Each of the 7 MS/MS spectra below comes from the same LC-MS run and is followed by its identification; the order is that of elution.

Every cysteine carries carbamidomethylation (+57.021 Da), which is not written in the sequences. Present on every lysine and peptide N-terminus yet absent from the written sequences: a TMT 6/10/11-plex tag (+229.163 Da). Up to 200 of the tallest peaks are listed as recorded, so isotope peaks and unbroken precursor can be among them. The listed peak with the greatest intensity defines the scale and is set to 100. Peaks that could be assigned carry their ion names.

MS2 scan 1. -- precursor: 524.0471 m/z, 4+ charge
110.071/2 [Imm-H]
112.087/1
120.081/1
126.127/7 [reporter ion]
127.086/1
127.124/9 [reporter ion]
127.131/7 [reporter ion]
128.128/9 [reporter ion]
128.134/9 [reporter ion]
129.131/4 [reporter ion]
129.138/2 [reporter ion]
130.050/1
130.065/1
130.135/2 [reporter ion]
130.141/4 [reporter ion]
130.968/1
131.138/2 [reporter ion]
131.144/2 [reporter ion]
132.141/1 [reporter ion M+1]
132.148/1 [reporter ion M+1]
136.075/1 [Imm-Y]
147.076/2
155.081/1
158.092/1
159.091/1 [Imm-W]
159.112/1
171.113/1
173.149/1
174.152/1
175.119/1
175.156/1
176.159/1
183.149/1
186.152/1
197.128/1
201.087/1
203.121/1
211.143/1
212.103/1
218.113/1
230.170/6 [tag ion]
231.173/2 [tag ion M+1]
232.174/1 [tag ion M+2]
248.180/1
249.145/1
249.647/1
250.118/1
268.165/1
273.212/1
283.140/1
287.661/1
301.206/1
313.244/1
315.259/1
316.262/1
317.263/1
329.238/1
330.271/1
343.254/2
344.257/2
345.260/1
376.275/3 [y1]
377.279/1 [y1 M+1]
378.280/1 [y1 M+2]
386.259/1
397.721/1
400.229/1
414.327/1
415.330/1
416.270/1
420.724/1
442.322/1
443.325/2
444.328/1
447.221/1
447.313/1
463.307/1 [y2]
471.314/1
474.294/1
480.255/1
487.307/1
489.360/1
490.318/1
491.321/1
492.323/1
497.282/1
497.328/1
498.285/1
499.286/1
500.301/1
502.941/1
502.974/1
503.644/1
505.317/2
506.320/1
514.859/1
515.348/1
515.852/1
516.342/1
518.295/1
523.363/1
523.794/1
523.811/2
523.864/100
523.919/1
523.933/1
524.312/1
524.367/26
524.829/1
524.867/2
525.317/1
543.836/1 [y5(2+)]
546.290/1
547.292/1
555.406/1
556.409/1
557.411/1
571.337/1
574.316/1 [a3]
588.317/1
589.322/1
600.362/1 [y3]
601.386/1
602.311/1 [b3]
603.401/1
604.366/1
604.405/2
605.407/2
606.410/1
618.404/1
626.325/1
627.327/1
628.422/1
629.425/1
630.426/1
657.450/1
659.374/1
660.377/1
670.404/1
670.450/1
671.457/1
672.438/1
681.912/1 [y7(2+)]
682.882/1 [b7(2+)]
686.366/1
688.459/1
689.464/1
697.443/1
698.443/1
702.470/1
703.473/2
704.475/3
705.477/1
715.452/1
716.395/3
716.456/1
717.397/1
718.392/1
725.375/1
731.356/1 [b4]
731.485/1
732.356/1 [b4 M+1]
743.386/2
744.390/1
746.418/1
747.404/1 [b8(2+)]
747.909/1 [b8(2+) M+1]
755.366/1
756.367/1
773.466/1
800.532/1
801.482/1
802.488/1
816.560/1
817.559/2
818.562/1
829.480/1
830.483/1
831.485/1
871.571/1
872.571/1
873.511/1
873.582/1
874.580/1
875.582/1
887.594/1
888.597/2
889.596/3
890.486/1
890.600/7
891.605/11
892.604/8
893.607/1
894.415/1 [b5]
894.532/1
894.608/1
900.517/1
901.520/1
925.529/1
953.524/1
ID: EGWEYLKEHSK
Estimated confidence: 90%
Mods: only the fixed ones | Calculated mass: 2092.1562 Da | Precursor error: +1.5 ppm | Protein match: MICOS complex subunit MIC13 (Micos13, Q8R404) | Species: Mus musculus | Order not fixed by the main ion series: E1-W3
Apparently also in the isolation window: VSVISVEEPPQR [z=3] - y1 175.119, y3 400.229, b2 416.270, y4 497.282, y5 626.325, b4 628.422, b5 715.452, y6 755.366

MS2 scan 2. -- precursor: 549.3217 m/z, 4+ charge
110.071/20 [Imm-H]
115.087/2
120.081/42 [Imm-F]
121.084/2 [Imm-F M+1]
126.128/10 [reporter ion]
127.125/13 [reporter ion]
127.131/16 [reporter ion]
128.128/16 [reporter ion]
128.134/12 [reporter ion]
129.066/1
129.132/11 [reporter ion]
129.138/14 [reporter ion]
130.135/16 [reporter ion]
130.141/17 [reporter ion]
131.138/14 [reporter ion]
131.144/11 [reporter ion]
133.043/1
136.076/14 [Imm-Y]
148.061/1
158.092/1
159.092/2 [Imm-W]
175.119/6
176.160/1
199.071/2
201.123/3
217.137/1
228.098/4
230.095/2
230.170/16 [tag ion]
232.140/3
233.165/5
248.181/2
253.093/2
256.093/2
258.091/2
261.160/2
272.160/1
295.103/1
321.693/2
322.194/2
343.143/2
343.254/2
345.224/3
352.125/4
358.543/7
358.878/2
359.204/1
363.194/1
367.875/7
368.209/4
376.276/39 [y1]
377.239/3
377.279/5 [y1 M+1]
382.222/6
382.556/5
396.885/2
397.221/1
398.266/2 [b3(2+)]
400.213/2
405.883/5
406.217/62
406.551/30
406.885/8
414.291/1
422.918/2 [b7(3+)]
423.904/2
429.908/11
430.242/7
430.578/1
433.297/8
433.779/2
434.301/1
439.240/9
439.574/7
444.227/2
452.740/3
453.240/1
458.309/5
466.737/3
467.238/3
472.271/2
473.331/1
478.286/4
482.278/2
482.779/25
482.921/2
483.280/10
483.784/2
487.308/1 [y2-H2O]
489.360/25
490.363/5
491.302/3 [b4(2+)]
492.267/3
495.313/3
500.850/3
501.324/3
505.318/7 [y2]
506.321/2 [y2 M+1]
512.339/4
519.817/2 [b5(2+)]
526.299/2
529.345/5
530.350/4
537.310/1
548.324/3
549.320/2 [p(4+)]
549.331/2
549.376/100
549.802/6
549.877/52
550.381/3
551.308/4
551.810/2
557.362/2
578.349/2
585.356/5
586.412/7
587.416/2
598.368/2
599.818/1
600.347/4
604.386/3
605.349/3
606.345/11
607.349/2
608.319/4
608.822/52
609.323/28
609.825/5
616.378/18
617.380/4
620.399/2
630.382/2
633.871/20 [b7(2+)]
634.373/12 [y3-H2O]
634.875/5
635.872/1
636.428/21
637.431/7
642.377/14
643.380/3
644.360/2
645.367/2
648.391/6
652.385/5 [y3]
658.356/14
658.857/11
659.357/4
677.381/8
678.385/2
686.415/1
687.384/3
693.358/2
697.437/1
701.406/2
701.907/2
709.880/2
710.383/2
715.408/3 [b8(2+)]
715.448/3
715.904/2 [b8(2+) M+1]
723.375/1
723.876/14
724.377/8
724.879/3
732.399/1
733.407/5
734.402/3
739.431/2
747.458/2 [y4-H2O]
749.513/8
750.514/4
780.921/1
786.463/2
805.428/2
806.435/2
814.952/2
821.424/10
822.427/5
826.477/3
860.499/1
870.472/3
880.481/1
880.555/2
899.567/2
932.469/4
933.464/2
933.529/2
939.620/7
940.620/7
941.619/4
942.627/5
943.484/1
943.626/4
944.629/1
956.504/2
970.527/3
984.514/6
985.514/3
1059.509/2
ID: HKAWGLDYLFEK
Estimated confidence: 99%
Mods: only the fixed ones | Calculated mass: 2193.2555 Da | Precursor error: +1.0 ppm | Protein match: Thiopurine S-methyltransferase (Tpmt, O55060) | Species: Mus musculus | Order not fixed by the main ion series: H1-A3, L6-D7

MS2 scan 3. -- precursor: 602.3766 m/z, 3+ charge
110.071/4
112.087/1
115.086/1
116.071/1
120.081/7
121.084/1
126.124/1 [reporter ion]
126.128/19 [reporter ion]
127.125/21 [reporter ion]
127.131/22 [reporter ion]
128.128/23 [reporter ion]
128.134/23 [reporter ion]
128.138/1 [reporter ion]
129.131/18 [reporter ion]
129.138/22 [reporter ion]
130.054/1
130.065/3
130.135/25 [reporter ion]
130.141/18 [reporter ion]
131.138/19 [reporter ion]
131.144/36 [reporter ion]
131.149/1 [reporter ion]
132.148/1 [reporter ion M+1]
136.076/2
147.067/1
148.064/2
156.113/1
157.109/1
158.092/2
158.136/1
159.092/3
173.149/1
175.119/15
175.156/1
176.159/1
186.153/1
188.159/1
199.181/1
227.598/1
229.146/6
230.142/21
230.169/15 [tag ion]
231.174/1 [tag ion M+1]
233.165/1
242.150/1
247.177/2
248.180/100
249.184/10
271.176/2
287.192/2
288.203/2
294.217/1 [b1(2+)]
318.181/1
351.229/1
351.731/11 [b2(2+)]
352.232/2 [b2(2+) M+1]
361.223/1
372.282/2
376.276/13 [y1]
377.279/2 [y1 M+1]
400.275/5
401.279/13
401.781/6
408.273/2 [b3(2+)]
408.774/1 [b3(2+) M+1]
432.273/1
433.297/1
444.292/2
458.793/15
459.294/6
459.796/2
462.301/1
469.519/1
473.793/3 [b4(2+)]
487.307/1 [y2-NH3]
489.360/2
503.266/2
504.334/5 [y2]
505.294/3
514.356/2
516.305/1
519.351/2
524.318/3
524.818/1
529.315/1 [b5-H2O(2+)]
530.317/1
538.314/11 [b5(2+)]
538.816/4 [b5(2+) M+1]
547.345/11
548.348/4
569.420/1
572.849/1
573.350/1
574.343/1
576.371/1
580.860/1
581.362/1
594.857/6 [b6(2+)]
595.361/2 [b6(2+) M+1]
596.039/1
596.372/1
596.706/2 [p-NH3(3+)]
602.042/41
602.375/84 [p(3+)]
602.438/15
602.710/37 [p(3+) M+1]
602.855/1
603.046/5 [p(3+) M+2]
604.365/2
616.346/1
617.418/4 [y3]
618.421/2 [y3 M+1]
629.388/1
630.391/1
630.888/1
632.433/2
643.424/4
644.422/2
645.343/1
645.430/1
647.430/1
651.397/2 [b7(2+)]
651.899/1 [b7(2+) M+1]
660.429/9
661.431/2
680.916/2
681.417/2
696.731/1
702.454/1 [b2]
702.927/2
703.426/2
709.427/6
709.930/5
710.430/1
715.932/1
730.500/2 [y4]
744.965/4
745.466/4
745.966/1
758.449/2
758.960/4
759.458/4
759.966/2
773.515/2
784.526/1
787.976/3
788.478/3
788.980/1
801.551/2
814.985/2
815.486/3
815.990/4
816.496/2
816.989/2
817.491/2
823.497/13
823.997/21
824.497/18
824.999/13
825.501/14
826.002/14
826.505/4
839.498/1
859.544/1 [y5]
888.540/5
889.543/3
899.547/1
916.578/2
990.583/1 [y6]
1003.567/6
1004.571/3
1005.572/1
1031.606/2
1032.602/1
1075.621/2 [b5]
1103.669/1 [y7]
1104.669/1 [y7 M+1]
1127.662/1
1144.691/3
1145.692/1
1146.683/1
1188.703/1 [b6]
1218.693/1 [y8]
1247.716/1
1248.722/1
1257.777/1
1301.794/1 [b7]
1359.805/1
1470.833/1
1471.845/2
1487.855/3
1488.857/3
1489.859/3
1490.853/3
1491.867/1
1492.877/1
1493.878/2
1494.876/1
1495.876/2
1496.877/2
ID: KDIMELLQK
Estimated confidence: 95%
Mods: only the fixed ones | Calculated mass: 1804.1101 Da | Precursor error: -1.2 ppm | Protein match: UDP-glucuronosyltransferase 3A1 (Ugt3a1, Q3UP75) | Species: Mus musculus | Order not fixed by the main ion series: none
Apparently also in the isolation window: GLFIIDDKGVLR [z=3] - y1 175.119, y2 288.203, b2 400.275, y4 444.292, b3 547.345, b4 660.429, b5 773.515, y5 801.551, b6 888.540, y6 916.578, b7 1003.567, y7 1031.606, y8 1144.691, y9 1257.777

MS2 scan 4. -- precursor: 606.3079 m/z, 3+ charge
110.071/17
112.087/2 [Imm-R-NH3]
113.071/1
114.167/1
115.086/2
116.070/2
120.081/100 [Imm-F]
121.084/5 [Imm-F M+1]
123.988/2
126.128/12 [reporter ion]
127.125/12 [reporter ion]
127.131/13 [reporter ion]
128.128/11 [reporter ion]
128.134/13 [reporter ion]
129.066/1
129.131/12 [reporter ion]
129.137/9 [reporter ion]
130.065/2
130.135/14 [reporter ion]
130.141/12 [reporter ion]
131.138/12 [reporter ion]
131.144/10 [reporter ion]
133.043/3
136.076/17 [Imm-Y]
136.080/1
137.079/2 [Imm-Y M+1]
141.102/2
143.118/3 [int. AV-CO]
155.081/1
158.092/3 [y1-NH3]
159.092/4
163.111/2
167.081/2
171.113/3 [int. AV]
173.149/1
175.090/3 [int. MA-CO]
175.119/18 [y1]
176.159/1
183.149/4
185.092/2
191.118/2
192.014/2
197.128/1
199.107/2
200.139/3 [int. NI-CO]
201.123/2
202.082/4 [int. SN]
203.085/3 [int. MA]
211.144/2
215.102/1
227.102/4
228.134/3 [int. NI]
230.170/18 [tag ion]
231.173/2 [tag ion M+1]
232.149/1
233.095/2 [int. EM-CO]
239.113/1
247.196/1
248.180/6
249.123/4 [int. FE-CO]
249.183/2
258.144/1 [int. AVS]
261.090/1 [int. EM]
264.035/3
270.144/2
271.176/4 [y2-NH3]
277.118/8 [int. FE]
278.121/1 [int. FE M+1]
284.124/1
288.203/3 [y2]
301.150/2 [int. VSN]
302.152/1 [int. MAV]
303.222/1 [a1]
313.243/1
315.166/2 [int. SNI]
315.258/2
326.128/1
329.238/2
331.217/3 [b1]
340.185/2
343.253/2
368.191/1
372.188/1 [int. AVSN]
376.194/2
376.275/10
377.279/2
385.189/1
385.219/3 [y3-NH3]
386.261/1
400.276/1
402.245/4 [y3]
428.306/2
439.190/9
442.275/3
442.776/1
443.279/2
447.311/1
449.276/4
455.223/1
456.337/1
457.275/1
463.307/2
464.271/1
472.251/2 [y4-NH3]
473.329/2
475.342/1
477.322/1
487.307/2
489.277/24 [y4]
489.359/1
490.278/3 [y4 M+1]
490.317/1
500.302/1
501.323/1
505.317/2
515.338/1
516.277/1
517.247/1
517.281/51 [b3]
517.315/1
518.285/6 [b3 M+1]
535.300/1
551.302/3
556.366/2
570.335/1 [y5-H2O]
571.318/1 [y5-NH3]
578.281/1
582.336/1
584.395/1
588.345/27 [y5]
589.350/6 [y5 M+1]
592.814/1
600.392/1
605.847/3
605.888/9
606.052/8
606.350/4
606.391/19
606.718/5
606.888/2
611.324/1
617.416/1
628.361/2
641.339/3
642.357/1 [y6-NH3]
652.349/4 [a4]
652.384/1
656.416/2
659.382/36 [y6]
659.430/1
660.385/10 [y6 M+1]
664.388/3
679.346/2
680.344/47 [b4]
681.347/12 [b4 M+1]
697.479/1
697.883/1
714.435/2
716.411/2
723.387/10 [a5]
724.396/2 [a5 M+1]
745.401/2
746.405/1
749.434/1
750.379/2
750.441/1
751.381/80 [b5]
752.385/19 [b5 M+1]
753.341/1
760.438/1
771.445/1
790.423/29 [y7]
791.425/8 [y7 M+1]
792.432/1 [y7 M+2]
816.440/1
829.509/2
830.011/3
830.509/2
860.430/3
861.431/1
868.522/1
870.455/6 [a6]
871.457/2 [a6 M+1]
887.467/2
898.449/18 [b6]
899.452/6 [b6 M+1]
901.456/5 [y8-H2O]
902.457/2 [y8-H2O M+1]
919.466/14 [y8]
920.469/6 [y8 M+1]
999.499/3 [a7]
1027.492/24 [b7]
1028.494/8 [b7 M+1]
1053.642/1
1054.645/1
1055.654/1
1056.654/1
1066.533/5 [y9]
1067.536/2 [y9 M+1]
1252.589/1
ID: TADYAFEMAVSNIR
Estimated confidence: 99%
Mods: only the fixed ones | Calculated mass: 1815.9028 Da | Precursor error: -0.5 ppm | Protein match: Hydroxyacid-oxoacid transhydrogenase, mitochondrial (Adhfe1, Q8R0N6) | Species: Mus musculus | Order not fixed by the main ion series: A2-D3

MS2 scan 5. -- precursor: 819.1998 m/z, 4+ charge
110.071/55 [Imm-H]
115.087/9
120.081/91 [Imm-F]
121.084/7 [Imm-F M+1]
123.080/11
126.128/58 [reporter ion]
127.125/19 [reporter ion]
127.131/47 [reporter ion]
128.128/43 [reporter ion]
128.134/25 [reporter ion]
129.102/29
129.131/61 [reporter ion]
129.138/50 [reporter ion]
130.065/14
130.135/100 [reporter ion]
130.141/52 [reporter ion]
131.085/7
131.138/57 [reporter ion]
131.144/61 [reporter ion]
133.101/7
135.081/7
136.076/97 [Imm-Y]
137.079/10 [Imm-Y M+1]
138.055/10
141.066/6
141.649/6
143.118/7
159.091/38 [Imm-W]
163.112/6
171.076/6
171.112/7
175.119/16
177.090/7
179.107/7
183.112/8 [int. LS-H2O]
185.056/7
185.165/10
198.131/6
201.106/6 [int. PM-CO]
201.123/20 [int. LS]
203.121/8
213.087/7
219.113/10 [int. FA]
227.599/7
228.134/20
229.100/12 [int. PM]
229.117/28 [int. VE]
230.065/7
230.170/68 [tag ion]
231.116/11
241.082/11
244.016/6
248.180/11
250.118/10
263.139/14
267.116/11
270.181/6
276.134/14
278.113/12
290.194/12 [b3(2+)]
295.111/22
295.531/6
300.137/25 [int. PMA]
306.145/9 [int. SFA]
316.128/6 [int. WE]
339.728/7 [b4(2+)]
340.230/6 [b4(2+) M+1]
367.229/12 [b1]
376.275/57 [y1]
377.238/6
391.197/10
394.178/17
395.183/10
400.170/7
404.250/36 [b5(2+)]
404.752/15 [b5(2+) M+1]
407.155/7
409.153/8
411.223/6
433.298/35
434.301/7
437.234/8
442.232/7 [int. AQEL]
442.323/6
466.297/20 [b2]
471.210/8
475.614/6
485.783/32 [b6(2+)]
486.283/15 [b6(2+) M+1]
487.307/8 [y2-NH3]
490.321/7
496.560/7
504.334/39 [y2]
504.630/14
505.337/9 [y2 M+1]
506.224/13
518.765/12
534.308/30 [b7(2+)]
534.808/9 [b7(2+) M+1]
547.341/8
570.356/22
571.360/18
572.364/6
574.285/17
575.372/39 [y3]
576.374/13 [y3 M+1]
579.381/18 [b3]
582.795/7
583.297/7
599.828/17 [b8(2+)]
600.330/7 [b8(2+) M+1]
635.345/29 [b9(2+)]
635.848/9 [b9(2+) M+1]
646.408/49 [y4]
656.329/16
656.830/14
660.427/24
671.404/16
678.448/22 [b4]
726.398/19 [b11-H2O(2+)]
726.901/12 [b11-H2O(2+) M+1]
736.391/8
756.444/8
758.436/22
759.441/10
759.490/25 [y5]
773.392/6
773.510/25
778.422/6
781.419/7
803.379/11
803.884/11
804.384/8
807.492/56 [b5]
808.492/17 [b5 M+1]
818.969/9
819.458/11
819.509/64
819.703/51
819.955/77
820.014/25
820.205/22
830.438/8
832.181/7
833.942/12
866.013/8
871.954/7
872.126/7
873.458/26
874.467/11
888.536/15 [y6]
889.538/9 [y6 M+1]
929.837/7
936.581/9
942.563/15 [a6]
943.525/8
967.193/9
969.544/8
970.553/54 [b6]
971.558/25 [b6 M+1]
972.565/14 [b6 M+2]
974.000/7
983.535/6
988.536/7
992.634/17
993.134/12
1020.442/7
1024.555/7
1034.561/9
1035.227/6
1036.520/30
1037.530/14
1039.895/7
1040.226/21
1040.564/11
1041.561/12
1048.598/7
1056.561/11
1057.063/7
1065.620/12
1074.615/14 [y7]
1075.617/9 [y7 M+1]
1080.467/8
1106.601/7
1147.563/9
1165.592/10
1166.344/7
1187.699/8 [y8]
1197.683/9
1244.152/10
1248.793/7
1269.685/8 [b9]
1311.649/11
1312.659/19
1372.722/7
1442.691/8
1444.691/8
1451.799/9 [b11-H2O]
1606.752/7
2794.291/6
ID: HVLVEYPMALSFAAAQELWELAAQK
Estimated confidence: 99%
Mods: only the fixed ones | Calculated mass: 3272.7673 Da | Precursor error: +0.8 ppm | Protein match: Biliverdin reductase A (Blvra, Q9CY64) | Species: Mus musculus | Order not fixed by the main ion series: L10-E17

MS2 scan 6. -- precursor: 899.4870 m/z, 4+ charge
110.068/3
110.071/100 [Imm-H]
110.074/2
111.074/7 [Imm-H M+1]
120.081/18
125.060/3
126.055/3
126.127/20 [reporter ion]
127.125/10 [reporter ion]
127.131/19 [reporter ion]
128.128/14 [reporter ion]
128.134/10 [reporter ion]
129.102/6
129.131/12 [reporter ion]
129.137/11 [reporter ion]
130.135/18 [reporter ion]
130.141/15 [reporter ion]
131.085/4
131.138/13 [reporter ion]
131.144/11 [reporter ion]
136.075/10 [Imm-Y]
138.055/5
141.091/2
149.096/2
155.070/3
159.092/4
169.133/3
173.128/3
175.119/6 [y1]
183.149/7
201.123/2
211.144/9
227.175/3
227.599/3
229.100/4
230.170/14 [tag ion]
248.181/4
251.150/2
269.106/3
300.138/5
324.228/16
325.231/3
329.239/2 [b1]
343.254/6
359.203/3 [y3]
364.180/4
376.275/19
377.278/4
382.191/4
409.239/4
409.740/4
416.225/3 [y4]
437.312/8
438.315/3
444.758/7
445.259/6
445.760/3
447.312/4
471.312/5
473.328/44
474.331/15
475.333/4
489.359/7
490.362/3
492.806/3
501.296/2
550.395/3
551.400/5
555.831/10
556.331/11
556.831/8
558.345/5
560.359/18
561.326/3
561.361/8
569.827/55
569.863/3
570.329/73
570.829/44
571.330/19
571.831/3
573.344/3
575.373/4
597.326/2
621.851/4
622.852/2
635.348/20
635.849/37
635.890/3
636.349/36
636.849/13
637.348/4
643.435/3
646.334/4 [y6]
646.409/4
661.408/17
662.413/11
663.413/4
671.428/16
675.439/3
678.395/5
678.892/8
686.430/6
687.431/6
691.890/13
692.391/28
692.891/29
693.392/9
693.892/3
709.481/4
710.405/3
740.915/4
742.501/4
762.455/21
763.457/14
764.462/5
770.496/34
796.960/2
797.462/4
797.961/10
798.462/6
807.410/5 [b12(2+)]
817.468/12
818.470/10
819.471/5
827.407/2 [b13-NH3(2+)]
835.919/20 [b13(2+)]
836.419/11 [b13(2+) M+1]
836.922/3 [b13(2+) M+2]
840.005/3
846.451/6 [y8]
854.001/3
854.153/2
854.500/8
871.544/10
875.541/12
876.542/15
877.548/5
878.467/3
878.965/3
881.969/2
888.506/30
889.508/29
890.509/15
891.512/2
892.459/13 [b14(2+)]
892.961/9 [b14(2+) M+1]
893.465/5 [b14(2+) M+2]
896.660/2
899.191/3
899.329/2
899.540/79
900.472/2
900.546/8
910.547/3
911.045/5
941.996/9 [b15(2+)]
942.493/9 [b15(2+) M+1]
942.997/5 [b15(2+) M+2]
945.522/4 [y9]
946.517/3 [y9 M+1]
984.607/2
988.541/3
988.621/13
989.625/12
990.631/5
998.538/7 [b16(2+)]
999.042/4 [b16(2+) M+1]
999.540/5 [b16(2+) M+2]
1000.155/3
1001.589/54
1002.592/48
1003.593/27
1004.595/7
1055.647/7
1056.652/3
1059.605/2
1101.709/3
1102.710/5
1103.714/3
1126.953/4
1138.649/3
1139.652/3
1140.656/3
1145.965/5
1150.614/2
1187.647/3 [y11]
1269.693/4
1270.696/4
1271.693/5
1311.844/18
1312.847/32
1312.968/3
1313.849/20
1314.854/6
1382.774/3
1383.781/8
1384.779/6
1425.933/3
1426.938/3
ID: VNLIGEHTDYNQGLVLPMALELVTVMVGSPR
Estimated confidence: 90%
Mods: only the fixed ones | Calculated mass: 3593.9153 Da | Precursor error: +1.0 ppm | Protein match: Galactokinase (Galk1, Q9R0N0) | Species: Mus musculus | Order not fixed by the main ion series: N2-Q12, P17-L20, E21-L22, T24-V25, M26-V27, S29-P30

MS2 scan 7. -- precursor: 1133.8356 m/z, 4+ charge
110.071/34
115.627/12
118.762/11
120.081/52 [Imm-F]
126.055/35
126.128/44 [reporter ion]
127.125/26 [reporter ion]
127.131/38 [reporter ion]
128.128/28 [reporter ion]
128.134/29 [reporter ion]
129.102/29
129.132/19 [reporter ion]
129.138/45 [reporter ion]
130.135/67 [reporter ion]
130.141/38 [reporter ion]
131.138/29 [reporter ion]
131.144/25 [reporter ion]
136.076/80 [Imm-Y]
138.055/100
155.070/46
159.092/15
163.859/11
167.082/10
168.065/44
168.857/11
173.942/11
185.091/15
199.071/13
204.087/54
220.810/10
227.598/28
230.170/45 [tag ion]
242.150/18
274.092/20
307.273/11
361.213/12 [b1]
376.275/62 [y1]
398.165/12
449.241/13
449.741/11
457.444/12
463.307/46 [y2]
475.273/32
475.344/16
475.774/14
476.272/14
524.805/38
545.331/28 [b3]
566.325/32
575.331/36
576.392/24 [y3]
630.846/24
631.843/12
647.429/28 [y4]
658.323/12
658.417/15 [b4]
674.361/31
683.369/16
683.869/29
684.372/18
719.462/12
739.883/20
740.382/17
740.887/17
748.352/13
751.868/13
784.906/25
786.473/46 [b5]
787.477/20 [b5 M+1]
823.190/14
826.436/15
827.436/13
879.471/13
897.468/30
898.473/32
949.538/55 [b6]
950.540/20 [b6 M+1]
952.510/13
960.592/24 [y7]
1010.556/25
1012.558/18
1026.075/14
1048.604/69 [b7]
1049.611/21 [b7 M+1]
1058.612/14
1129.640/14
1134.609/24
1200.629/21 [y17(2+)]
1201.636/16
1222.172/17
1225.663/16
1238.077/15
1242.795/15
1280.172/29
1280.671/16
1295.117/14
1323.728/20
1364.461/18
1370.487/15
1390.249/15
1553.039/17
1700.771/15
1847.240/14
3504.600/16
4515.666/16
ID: MAILQYVTESMAYMLSANMDQGFKDFQIEAAISK
Estimated confidence: 90%
Mods: only the fixed ones | Calculated mass: 4531.3120 Da | Precursor error: +0.3 ppm | Protein match: Very long-chain specific acyl-CoA dehydrogenase, mitochondrial (Acadvl, P50544) | Species: Mus musculus | Order not fixed by the main ion series: A2-I3, T8-A17, N18-Q27, I28-A30

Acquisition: The sample derives from Mus musculus. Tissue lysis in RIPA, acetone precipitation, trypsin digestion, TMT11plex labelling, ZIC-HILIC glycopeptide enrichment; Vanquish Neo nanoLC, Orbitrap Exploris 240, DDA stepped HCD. Experimental condition: strain: C57BL/6N; sex: male and female mixed in TMT set. Digested with trypsin. Acquisition details: instrument Orbitrap Exploris 240, fragmentation HCD.